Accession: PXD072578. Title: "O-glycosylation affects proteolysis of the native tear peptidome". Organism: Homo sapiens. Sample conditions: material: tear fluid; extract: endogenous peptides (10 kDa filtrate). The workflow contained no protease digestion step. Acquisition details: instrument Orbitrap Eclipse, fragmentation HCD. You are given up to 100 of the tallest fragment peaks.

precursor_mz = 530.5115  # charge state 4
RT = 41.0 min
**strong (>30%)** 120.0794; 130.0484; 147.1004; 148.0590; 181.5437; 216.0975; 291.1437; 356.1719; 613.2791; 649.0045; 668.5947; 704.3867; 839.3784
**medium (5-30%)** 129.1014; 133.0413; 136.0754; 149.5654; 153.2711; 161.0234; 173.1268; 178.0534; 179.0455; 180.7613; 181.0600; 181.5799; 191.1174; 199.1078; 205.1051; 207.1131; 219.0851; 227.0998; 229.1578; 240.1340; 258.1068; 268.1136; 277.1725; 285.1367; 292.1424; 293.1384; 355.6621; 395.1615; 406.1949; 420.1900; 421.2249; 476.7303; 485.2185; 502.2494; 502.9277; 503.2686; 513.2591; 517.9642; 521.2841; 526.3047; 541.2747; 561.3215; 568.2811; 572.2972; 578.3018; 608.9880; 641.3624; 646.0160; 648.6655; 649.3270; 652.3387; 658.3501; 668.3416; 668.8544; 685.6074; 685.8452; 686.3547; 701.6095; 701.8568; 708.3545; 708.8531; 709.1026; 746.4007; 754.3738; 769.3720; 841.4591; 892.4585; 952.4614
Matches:
1. AFHEQPELQKKQLC(cam)SFE - secure, 99%
Calculated monoisotopic mass: 2118.0204 Da
Mass error: -1.7 ppm
Precursor neutral mass: 2118.017 Da
Order not fixed by the main ion series: A1-H3, Q9-K11, Q12-F16
Fragment annotation:
120.0794  imm(F)
130.0484  y1-H2O+
148.0590  y1+
191.1174  a2+
355.6621  b6++
356.1719  b3+
420.1900  b7++
476.7303  b8++
485.2185  b4+
502.9277  y12+++
613.2791  b5+
668.8544  b11++
839.3784  b7+
952.4614  b8+